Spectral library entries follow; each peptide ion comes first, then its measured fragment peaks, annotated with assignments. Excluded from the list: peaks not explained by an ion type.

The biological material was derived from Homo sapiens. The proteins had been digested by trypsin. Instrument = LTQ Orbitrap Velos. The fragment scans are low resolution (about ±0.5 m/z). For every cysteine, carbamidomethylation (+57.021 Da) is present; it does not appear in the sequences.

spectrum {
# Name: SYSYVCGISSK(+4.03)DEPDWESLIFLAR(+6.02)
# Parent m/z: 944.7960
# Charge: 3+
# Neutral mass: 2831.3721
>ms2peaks
1596.7,8% <y13>
1481.5,24% <b13 M+1>
1480.5,65% <b13>
1353.6,24% <y11 M+1>
1352.6,64% <y11>
1351.5,14% <b12>
1326.8,28% <b23^2+>
1292.0,38% <y22^2+>
1291.2,98% <b22^2+>
1234.7,46% <b21^2+>
1166.6,79% <y20^2+>
1161.1,81% <b20^2+>
1140.4,40% <y9>
1116.8,100% <y19^2+>
1104.2,51% <b10 or b19^2+>
1095.6,51% <b19-H2O^2+>
1037.2,61% <y18^2+>
1018.2,23% <b9 M+1>
1017.4,30% <b9>
1008.6,22% <y17^2+>
1004.5,48% <b17^2+>
908.5,72% <y15^2+>
825.5,75% <y7>
738.4,22% <y6>
676.7,65% <b12^2+ or y11^2+>
626.3,12% <y5 M+1>
625.4,60% <y5>
608.3,15% <y5-NH3>
582.2,12% <b5-H2O>
513.3,15% <y4 M+1>
512.3,38% <y4>
}
Estimated probability: 99%

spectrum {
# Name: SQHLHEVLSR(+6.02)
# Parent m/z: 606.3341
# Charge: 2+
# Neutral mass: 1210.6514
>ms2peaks
1031.5,2% <b9>
997.4,7% <y8 M+1>
996.4,12% <y8>
979.4,5% <y8-NH3>
945.4,2% <b8 M+1>
944.4,5% <b8>
860.4,10% <y7 M+1>
859.4,28% <y7>
832.3,3% <b7 M+1>
831.3,6% <b7>
747.3,17% <y6 M+1>
746.3,66% <y6>
732.2,8% <b6>
597.5,100% <precursor-H2O^2+>
498.8,86% <y8^2+>
480.3,13% <y4>
466.2,18% <b4>
438.2,8% <a4>
381.2,6% <y3>
354.1,3% <b3 M+1>
353.1,15% <b3>
335.0,10% <b3-H2O>
268.1,4% <y2>
251.1,7% <y2-NH3>
216.0,1% <b2>
181.1,2% <y1>
}
Estimated probability: 99%

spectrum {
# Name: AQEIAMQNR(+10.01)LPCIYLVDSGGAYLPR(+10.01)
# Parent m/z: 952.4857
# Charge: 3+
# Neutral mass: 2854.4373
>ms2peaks
1535.7,3% <b13>
1320.6,7% <y12>
1287.3,28% <b23^2+>
1231.3,100% <b22^2+>
1207.8,9% <y21^2+>
1165.4,28% <b10>
1149.8,38% <b21^2+>
1139.6,13% <y11-H2O>
1057.1,28% <b18^2+>
1045.5,9% <y10 M+1>
1044.5,20% <y10>
1013.6,9% <b17^2+>
906.7,41% <b15^2+>
850.0,22% <b14^2+>
831.4,15% <y8 M+1>
830.4,30% <y8>
768.5,10% <b13^2+>
755.3,7% <b7-NH3>
743.4,16% <y7>
687.4,6% <y6 M+1>
686.3,11% <y6>
668.4,6% <y6-H2O>
629.3,9% <y5>
558.3,9% <y4>
395.2,9% <y3>
282.1,5% <y2>
}
Estimated probability: 99%

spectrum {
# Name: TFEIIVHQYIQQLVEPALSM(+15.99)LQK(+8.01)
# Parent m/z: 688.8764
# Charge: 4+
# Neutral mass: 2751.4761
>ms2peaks
1373.5,2% <b11 M+1>
1372.6,2% <b11>
1245.5,6% <b10 M+1>
1244.5,10% <b10>
1140.5,4% <y10 M+1>
1139.6,4% <y10>
1041.5,9% <y9 M+1>
1040.5,13% <y9>
1005.7,10% <b17^2+>
921.7,52% <b15^2+>
912.5,26% <y8 M+1>
911.4,48% <y8>
857.1,66% <b14^2+>
811.6,12% <y14^2+>
807.6,100% <b13^2+>
798.6,17% <b13-H2O^2+>
751.1,92% <b12^2+>
743.5,11% <y6>
630.3,22% <y5>
520.9,8% <y9^2+>
456.3,59% <y8^2+>
396.2,3% <y3>
266.1,4% <y2-NH3>
249.1,4% <b2>
221.0,5% <a2>
}
Estimated probability: 99%